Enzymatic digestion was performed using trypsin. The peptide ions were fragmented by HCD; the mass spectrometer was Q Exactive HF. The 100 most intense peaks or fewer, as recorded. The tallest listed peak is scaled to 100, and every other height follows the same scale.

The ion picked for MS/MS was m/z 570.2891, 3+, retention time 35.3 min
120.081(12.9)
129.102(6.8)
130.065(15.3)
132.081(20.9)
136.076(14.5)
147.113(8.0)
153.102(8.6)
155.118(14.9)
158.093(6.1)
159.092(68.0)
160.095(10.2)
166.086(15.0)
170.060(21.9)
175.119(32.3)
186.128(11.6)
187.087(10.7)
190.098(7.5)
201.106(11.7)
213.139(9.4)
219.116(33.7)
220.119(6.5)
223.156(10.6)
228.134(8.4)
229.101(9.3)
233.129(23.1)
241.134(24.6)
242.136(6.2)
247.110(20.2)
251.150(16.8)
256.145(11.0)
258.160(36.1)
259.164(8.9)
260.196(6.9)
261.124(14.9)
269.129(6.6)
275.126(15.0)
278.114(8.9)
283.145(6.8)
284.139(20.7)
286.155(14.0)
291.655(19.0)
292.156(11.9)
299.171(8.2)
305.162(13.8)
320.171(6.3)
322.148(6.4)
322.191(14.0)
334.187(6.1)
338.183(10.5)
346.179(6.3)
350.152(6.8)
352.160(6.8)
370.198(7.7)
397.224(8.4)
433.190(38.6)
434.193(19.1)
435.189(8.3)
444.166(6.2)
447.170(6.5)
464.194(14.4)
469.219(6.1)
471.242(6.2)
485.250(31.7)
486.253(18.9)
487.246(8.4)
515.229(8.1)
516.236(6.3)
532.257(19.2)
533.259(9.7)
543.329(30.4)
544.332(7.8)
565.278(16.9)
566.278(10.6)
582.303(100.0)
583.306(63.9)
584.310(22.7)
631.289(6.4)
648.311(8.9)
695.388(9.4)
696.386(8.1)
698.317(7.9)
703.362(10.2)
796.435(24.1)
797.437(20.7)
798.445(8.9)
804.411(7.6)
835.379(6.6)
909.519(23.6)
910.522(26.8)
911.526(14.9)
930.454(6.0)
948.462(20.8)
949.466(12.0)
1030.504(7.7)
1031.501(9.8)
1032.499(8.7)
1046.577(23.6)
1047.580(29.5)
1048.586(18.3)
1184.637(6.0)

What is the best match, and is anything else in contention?
1. WYNLAIGSTC[+57.0215]PWLK	99%

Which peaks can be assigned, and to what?
129.102	y1-H2O
136.076	Imm-Y
147.113	y1
159.092	Imm-W
160.095	Imm-W isotope
260.196	y2
350.152	b2
447.170	b3-NH3
464.194	b3
543.329	y4
544.332	y4 isotope
631.289	b5-NH3
648.311	b5
703.362	y5
804.411	y6
930.454	y8-H2O
948.462	y8
949.466	y8 isotope